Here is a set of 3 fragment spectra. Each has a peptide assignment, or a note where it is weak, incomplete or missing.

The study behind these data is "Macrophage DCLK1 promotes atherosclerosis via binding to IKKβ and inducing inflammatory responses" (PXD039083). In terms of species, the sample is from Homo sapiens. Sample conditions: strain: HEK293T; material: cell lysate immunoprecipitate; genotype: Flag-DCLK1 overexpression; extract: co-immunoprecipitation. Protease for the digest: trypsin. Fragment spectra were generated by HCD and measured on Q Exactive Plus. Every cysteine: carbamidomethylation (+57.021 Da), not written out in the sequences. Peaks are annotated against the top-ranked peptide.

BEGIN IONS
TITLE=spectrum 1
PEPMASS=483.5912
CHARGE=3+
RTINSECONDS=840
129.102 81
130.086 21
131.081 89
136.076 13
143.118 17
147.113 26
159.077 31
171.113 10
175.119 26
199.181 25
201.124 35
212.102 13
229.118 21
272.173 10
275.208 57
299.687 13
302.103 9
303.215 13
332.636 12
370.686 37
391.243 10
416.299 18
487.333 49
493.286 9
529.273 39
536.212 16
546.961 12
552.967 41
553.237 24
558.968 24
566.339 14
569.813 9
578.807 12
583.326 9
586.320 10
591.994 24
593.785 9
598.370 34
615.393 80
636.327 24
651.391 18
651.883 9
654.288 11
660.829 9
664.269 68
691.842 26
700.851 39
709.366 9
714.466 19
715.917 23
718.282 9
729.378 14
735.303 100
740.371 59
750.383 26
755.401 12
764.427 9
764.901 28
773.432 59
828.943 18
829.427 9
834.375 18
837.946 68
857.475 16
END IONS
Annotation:
b7	735.303
y5	615.393
b6	664.269
y4	487.333
y5-NH3	598.370
y1	175.119
y6	714.466
y3	416.299
b8	834.375
b5	536.212
y5-NH3(2+)	299.687
y2	303.215
b6(2+)	332.636
y10(2+)	583.326
b7-NH3	718.282
Candidates, best first:
#1 [Gln->pyro-Glu]-QATHDQAVQALKR (prob. 99%)

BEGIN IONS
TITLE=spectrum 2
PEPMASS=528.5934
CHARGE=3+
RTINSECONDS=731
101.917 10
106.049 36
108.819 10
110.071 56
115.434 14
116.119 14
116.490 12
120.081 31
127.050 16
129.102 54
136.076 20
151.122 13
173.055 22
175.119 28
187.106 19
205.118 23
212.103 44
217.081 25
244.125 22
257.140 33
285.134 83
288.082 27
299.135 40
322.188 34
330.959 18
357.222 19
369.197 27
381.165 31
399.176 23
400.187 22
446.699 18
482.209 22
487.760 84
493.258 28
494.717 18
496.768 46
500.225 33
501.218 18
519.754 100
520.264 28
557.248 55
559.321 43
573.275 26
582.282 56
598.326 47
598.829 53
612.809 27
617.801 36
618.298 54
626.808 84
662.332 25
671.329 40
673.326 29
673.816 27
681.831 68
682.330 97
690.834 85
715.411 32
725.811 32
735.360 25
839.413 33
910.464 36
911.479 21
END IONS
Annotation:
immonium H	110.071
y11(2+) iso1	598.829
y11(2+)	598.326
y9(2+)	493.258
y1	175.119
y3	369.197
b3	288.082
y7	735.360
b2	173.055
Candidates, best first:
#1 GDDTPLHLAASHGHR (prob. 80%)

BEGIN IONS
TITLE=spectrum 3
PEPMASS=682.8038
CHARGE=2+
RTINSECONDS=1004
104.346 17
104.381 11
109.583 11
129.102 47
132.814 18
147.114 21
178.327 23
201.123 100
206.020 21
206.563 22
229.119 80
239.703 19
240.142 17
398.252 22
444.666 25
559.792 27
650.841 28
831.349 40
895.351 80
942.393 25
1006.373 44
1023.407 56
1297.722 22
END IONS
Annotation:
a2	201.123
b2	229.119
y7	895.351
y8	1023.407
y1-H2O	129.102
y8-NH3	1006.373
y7-CH4SO	831.349
y1	147.114
Candidates, best first:
#1 DLIQDQNM[Oxidation]DEK (prob. 90%)